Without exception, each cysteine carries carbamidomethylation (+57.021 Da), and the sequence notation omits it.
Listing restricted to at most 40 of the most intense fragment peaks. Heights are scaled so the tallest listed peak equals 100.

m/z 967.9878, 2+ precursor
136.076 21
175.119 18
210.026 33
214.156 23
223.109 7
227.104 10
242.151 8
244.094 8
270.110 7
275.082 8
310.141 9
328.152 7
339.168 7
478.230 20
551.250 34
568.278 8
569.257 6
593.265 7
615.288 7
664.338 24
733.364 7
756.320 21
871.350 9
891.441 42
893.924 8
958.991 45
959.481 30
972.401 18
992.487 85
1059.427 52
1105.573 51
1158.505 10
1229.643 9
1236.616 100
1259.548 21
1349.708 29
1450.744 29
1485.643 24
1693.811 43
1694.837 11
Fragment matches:
y1+ 175.119
y6+ 733.364
y8+ 891.441
y9+ 992.487
y10+ 1105.573
y11+ 1236.616
y12+ 1349.708
y13+ 1450.744
y16+ 1693.811
b2+ 242.151
b4-NH3+ 339.168
b6-H2O+ 568.278
b6-NH3+ 569.257
a2+ 214.156
precursor-H2O++ 958.991
precursor-NH3++ 959.481
int GGE 244.094
Leading candidate: QLGGETIMLTGTEMQLGR (confidence 99%)
Modifications: none
Formula: C80H139N23O28S2
Backbone bonds with an ion: 9 of 17
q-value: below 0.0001
Precursor neutral mass: 1933.961 Da

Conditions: The protease used was trypsin. Data acquired on Q Exactive.